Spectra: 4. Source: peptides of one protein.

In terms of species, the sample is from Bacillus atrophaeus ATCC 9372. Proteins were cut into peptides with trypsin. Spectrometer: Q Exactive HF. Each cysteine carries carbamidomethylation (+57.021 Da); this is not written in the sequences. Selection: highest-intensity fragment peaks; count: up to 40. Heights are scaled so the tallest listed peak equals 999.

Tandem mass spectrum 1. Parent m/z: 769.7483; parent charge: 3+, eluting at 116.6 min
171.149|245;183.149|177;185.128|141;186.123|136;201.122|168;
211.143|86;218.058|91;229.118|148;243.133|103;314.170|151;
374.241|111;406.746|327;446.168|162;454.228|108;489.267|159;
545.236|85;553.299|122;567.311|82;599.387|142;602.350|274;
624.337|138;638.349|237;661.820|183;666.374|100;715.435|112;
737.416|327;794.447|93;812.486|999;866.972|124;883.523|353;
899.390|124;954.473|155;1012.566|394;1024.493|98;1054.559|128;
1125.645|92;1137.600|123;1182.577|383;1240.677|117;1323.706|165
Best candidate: IAVGPEAVGCIDIEAPIIDNLK
Reliability: confident
Marked peaks: 374.241: y3; 489.267: y4; 602.350: y5; 715.435: y6; 812.486: y7; 406.746: y7 2+; 883.523: y8; 1012.566: y9; 1125.645: y10; 1240.677: y11; 185.128: b2; 567.311: b6; 638.349: b7; 737.416: b8; 794.447: b9; 954.473: b10; 1182.577: b12; 183.149: int(PI-CO); 201.122: int(ID-CO); 211.143: int(PI); 218.058: int(GC); 229.118: int(ID); 243.133: int(IE); 314.170: int(IEA); 446.168: int(GCID); 454.228: int(PEAVG); 553.299: int(PIIDN)

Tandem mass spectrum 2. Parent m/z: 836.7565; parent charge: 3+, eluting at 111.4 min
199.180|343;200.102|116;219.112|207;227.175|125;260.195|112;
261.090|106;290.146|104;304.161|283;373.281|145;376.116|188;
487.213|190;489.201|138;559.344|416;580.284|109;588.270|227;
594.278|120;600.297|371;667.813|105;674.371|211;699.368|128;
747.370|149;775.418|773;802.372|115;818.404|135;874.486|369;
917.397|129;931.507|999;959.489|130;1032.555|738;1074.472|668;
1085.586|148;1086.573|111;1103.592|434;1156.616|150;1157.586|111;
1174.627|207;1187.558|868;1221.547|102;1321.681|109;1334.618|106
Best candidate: MEDLVKGDDAIFAATGVTDGELLK
Reliability: confident
Marked peaks: 260.195: y2; 373.281: y3; 559.344: y5; 674.371: y6; 775.418: y7; 874.486: y8; 931.507: y9; 1032.555: y10; 1103.592: y11; 1174.627: y12; 261.090: b2; 376.116: b3; 489.201: b4; 588.270: b5; 1074.472: b10; 1187.558: b11; 594.278: b11 2+; 1334.618: b12; 667.813: b12 2+; 1085.586: y11-H2O; 1086.573: y11-NH3; 1156.616: y12-H2O; 199.180: int(LL-CO); 219.112: int(FA); 227.175: int(LL)

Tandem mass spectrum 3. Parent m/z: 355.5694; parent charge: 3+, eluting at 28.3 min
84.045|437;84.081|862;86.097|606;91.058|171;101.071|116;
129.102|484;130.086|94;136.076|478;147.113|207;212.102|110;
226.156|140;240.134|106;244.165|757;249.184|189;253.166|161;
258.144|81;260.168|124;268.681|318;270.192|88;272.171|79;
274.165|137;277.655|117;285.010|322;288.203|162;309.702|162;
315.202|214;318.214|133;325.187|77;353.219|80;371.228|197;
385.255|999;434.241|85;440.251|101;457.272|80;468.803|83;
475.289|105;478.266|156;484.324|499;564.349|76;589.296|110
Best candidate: KKPNLVIRP
Reliability: confident
Marked peaks: 272.171: y2; 385.255: y3; 484.324: y4; 468.803: y8 2+; 129.102: b2 2+; 564.349: b5-NH3; 325.187: int(PNL); 84.081: imm(K-NH3); 86.097: imm(L/I)

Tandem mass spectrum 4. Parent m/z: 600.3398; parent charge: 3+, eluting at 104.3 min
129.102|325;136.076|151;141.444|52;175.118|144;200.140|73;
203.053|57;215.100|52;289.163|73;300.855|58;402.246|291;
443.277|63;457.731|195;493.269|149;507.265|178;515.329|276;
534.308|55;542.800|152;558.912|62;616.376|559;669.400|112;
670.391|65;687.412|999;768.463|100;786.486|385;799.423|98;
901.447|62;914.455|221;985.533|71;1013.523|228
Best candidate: AKNKDIEDVVATILNR
Reliability: confident
Marked peaks: 175.118: y1; 289.163: y2; 402.246: y3; 515.329: y4; 616.376: y5; 687.412: y6; 786.486: y7; 443.277: y8 2+; 200.140: b2; 670.391: b6; 799.423: b7; 914.455: b8; 457.731: b8 2+; 1013.523: b9; 507.265: b9 2+; 669.400: y6-H2O; 768.463: y7-H2O; 985.533: a9; 215.100: int(DV)

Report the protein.
Fructose-1,6-bisphosphatase (glpX, A0ABM5M2E3).

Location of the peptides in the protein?
IAVGPEAVGCIDIEAPIIDNLK (123-144), AKNKDIEDVVATILNR (149-164), MEDLVKGDDAIFAATGVTDGELLK (256-279), KKPNLVIRP (313-321).

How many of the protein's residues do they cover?
Residue count: 71 covered of 321 total (22%).